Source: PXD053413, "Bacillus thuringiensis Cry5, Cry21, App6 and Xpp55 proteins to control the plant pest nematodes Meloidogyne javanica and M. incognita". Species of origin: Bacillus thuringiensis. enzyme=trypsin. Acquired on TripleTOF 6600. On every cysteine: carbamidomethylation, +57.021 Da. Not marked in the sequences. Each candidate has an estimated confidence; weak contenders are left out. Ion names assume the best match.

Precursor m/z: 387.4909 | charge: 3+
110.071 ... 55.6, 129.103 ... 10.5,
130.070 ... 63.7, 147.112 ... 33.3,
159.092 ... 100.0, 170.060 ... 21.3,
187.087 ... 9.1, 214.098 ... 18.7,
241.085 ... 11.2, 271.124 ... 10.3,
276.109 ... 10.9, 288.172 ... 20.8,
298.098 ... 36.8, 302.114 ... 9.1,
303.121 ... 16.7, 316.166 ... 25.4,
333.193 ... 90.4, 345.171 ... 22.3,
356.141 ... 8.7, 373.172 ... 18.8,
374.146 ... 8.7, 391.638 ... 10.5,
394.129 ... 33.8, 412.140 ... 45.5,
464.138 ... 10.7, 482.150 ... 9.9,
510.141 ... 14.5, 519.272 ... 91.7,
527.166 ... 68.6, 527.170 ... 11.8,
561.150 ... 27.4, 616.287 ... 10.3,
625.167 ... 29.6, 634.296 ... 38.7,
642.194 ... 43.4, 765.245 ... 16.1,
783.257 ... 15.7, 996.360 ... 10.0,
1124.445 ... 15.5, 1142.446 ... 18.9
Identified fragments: 159.092 -> imm W; 519.272 -> y3; 333.193 -> y2; 527.166 -> b4; 110.071 -> imm H; 412.140 -> b3; 642.194 -> b5; 634.296 -> y4; 298.098 -> b2; 394.129 -> b3-H2O; 147.112 -> y1; 625.167 -> b5-NH3; 316.166 -> y2-NH3; 510.141 -> b4-NH3; 129.103 -> y1-H2O; 616.287 -> y4-H2O; 302.114 -> internal DW
Ranking:
- HCNDDWWK	99%
Chemical formula: C51H65N15O15S | Monoisotopic mass: 1159.4505 Da | Matched intensity: 66% | Order taken from the database: H1-C2